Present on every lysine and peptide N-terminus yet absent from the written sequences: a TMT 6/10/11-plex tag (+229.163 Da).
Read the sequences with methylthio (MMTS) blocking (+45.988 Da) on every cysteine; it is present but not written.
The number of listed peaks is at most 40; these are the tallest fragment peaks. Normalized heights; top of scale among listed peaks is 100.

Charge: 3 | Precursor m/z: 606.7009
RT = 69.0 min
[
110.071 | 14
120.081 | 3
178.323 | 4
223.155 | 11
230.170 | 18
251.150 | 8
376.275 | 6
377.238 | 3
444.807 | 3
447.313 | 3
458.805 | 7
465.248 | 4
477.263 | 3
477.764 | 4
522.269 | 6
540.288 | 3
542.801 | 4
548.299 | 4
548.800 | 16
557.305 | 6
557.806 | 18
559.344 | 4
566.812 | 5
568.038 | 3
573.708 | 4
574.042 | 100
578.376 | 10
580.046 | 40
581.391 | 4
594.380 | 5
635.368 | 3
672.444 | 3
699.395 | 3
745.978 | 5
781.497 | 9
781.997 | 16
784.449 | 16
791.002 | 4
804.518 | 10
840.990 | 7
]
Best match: FLS[+79.9663]KPIFAK
Probability correct: 0.99
Could also be: none
Modified residues: phosphorylation on S3
Molecular formula: C77[13C]12H144N14[15N]3O20P
Calculated monoisotopic mass: 1817.0825 Da
Precursor error: -0.9 ppm
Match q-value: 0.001
Identified fragments: precursor-H3PO4+++ 574.042 | tag ion 230.170 | y5 804.518 | b4-H3PO4++ 458.805 | y1 376.275 | y3 594.380 | y6++ 581.391 | b3-H3PO4 559.344 | b1 377.238 | y2 447.313 | y8-H3PO4++ 672.444 | imm. F 120.081

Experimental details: Sample: Mus musculus. Protease used: trypsin. These spectra were measured on Orbitrap Fusion Lumos.